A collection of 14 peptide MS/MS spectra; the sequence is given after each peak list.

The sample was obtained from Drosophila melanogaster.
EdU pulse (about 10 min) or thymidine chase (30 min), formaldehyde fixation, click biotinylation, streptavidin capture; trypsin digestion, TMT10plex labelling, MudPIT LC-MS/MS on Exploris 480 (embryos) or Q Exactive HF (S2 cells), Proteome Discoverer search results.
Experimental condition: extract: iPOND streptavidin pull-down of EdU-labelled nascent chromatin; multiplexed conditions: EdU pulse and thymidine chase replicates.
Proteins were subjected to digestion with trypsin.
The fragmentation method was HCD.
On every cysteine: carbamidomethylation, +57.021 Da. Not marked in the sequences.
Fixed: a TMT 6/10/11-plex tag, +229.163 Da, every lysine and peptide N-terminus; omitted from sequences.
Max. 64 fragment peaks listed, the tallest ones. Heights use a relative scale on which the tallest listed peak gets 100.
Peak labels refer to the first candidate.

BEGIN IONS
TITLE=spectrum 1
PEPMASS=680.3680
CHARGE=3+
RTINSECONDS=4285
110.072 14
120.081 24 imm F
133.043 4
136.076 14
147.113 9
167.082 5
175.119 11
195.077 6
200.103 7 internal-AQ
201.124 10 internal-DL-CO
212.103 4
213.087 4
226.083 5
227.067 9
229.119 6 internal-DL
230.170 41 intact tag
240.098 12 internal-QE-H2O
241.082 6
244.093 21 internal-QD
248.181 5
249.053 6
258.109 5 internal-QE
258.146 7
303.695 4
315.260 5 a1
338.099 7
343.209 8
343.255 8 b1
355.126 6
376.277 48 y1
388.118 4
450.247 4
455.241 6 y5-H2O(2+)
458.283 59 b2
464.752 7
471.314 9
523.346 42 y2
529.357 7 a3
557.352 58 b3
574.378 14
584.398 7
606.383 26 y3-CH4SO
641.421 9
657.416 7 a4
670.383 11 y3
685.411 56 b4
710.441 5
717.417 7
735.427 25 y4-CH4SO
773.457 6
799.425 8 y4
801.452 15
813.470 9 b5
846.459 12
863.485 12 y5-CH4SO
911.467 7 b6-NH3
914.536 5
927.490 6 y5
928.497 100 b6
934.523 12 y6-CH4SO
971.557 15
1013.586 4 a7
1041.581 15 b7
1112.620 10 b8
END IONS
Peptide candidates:
1. LDVQQDLAQEM[Oxidation]FK [secure]

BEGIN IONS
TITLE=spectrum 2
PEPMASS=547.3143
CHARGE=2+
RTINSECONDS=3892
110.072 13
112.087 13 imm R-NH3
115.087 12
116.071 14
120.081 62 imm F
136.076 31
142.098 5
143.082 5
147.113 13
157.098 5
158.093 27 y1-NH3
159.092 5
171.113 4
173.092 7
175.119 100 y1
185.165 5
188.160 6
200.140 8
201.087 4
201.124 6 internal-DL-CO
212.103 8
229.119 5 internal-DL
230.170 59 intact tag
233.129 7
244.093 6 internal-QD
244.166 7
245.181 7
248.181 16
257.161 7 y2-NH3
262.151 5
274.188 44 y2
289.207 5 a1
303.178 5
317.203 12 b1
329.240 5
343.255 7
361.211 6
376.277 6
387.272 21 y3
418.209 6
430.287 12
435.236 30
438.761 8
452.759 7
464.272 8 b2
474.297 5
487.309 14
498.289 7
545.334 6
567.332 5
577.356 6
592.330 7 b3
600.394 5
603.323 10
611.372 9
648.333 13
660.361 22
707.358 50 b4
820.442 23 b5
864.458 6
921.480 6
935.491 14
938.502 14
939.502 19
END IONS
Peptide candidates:
1. SFQDLVR [secure]

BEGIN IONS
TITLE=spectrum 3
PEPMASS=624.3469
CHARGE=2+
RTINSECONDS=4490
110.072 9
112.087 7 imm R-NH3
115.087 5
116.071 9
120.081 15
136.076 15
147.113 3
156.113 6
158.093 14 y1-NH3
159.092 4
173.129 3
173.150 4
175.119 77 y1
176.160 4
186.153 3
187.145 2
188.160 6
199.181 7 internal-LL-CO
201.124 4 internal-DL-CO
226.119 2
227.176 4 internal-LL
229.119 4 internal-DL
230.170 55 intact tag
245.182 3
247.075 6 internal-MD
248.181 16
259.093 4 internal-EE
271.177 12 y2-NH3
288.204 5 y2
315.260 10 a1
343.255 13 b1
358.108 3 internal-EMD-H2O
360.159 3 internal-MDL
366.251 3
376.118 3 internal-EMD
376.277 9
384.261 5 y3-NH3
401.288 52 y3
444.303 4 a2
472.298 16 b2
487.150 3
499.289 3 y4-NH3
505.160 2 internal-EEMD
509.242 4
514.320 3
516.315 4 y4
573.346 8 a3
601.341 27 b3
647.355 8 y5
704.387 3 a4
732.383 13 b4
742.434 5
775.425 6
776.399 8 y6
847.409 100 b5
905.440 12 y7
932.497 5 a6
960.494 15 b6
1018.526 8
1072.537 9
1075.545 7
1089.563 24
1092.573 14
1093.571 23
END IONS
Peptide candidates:
1. LEEMDLLR [secure]

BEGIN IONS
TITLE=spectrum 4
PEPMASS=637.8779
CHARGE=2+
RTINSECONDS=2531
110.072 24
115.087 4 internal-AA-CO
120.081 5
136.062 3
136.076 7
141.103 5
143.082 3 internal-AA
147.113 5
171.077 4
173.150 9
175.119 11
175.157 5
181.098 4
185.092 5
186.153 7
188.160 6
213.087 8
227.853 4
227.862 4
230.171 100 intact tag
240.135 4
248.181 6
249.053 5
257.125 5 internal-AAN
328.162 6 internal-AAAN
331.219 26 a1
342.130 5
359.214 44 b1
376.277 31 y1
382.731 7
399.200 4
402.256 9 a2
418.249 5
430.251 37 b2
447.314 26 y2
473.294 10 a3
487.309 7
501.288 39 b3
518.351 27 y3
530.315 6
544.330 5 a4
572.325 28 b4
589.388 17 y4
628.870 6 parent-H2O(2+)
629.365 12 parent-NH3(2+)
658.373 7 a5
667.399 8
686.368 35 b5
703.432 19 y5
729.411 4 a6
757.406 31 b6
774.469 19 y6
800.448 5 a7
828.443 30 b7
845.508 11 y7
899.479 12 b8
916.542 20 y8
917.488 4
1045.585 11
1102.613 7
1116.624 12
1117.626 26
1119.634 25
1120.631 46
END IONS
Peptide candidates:
1. EAAANAAAK [secure]

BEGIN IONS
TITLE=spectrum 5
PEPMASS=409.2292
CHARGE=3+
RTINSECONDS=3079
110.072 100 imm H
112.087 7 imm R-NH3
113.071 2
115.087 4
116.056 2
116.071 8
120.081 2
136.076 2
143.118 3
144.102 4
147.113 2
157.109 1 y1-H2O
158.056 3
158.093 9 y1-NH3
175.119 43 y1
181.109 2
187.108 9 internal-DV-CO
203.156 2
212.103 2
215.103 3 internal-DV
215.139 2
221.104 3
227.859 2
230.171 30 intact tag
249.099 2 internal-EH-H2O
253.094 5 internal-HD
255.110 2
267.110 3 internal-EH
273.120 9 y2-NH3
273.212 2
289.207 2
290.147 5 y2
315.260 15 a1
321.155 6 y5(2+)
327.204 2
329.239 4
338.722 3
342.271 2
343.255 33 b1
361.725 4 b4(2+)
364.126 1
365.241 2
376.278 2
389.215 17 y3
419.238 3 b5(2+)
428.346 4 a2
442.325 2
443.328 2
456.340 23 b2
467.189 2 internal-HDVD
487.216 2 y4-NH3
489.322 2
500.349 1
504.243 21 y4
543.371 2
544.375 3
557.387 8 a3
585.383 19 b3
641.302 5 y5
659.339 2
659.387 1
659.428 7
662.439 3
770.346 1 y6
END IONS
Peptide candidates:
1. LLEHDVDR [secure]

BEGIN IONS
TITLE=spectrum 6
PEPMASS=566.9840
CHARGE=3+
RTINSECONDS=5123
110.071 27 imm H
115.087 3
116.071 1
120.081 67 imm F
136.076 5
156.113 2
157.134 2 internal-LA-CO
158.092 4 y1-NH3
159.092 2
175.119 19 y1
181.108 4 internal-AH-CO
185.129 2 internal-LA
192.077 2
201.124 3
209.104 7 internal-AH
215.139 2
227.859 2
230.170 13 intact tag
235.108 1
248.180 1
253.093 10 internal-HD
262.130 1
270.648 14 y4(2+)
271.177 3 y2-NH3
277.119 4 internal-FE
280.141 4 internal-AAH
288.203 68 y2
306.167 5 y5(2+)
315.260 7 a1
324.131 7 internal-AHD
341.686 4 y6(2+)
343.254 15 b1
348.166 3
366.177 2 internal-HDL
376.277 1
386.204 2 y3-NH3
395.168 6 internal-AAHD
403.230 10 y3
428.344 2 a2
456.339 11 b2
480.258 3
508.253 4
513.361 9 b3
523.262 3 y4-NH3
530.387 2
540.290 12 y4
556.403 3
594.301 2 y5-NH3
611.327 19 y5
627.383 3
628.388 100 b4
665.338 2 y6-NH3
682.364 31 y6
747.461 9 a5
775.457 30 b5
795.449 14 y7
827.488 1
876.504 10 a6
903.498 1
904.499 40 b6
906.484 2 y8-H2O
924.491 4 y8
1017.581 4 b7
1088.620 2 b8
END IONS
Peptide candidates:
1. LLGDFELAAHDLR [secure]

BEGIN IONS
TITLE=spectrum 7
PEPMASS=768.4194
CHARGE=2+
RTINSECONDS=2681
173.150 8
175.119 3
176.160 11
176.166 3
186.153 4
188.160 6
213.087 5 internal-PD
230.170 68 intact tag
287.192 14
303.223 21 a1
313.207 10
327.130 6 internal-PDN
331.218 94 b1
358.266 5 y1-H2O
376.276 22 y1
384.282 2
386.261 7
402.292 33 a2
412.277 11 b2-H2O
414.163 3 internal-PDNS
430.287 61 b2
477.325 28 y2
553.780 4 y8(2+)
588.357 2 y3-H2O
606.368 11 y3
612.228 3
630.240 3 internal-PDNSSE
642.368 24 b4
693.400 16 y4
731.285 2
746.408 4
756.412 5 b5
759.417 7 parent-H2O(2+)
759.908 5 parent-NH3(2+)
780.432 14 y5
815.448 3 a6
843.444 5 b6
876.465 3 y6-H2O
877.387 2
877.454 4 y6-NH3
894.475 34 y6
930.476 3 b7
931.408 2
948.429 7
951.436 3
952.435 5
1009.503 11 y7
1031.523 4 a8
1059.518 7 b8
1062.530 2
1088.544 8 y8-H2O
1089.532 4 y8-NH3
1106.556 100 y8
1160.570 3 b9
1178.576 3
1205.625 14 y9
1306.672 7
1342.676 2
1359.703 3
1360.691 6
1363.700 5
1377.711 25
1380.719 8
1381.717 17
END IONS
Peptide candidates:
1. TVPDNSSETK [secure]

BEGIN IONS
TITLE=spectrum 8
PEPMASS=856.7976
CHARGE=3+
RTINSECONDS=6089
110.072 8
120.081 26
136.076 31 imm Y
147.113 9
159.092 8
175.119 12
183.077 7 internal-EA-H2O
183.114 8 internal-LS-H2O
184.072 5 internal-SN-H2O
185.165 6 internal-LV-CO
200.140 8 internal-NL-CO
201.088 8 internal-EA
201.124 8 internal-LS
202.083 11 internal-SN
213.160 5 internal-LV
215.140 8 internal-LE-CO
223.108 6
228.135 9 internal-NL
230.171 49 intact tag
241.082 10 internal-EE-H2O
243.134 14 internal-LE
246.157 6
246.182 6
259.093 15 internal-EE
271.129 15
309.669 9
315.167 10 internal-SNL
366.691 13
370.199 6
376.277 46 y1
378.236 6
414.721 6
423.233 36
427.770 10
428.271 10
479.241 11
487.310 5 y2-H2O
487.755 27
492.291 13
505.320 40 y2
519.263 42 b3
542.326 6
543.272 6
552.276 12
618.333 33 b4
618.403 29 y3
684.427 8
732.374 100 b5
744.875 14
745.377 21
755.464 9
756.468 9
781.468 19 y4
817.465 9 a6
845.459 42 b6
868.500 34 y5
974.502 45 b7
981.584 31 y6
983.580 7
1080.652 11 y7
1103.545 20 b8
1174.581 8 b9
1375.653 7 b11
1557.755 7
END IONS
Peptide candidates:
1. SSDVNLEEASNLVLSYLEK [secure]

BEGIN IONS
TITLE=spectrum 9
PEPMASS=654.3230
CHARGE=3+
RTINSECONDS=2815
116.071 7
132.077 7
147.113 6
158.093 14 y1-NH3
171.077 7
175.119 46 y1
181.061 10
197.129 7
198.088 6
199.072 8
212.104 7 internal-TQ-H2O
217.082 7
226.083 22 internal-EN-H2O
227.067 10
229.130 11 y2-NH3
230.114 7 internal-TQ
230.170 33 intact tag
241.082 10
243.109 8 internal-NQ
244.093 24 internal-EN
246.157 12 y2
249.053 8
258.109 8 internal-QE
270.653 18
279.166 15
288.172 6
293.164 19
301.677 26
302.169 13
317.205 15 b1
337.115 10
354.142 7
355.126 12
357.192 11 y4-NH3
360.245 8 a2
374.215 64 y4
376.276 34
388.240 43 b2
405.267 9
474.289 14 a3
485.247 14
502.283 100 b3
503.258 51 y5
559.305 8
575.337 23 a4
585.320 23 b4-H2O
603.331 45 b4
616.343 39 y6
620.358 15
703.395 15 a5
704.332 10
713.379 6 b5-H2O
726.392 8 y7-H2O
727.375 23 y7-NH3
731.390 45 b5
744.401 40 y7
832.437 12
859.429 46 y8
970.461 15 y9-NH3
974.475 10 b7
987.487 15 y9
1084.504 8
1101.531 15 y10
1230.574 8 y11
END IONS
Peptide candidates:
1. SANTQENQDQLEGAAR [secure]

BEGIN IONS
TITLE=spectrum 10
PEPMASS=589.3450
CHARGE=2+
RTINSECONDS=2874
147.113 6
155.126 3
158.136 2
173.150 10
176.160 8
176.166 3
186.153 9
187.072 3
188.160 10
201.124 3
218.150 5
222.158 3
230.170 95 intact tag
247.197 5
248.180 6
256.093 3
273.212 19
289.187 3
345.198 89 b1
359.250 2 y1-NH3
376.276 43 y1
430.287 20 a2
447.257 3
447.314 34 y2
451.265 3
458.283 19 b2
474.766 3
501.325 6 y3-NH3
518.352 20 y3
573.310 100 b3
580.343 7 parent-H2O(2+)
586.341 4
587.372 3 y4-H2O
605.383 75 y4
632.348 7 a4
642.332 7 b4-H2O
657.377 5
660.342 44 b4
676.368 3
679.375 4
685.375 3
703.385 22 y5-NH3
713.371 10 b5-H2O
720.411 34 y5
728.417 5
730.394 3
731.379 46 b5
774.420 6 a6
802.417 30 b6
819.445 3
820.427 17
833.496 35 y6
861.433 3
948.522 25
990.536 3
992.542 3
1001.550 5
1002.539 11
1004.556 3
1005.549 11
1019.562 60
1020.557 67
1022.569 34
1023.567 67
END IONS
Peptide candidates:
1. DIDSAAK [secure]

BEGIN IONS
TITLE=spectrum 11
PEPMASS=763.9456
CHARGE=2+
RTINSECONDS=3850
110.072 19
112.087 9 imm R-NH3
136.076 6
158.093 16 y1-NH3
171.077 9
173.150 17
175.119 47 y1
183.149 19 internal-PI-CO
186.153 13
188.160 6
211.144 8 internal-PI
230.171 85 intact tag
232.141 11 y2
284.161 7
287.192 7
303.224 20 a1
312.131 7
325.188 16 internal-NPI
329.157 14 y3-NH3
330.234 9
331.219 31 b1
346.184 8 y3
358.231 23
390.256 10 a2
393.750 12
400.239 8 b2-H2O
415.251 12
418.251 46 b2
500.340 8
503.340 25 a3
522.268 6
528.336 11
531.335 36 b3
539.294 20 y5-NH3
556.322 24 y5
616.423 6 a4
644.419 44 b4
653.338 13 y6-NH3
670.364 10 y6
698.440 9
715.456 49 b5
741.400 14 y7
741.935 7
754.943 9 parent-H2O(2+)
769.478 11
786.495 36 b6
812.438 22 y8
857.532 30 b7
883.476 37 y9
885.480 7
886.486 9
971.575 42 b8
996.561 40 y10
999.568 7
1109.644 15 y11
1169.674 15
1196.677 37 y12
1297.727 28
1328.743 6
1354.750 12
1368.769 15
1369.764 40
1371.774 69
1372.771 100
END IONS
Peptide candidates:
1. TSILAAANPINGR [secure]

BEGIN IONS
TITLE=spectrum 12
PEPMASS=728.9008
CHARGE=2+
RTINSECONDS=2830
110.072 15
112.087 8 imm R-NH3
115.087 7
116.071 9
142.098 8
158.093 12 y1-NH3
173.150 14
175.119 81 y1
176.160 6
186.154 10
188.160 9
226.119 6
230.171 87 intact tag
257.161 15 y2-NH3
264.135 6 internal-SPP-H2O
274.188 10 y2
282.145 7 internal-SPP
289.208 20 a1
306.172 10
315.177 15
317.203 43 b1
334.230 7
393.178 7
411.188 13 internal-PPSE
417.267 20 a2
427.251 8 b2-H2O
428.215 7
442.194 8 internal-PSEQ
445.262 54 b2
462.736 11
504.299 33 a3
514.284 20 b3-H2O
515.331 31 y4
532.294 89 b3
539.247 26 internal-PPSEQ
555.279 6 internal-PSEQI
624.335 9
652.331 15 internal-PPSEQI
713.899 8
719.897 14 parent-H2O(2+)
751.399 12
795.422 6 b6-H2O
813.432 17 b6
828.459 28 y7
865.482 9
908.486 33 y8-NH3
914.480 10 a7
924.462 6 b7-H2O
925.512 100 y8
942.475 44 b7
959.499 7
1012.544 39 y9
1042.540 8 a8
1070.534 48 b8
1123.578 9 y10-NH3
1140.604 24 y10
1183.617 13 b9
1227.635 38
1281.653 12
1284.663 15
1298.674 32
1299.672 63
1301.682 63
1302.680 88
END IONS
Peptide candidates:
1. SQSPPSEQIVR [secure]

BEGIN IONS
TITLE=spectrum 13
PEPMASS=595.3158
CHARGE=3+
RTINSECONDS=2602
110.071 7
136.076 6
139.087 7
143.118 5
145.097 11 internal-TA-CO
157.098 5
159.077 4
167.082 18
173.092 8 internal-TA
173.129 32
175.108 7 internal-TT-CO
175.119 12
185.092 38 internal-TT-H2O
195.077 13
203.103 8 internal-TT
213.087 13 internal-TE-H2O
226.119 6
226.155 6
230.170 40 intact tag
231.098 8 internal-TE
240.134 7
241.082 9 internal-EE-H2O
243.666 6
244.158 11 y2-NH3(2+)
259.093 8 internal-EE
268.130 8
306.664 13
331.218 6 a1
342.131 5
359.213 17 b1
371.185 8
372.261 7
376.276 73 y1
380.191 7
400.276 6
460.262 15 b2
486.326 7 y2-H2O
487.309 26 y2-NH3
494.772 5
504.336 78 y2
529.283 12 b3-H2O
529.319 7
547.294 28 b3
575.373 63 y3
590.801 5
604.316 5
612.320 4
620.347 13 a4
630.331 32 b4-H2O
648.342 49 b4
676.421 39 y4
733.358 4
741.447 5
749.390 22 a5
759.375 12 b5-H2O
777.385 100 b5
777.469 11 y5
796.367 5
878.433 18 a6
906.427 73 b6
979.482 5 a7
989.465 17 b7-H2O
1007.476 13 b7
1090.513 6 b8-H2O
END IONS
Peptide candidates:
1. ETSTEETTTAQK [secure]

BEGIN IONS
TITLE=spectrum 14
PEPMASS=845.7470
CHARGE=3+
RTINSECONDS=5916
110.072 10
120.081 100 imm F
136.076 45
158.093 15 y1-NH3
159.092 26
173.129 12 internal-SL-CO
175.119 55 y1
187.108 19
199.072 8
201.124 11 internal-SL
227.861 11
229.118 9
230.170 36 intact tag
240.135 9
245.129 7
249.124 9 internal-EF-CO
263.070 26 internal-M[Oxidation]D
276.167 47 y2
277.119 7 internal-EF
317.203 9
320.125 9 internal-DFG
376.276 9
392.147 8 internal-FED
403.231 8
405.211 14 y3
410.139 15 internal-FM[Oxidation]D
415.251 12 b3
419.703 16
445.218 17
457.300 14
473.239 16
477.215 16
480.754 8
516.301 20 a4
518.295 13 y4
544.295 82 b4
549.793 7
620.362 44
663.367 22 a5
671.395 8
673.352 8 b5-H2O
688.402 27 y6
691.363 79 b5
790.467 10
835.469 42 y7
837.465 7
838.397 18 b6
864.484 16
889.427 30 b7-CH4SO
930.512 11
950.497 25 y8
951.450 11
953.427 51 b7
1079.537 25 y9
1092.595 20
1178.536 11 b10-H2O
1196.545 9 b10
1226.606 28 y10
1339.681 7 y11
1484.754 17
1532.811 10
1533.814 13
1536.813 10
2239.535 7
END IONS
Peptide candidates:
1. AGGEFM[Oxidation]DVGSLFEDFGLIETR [secure]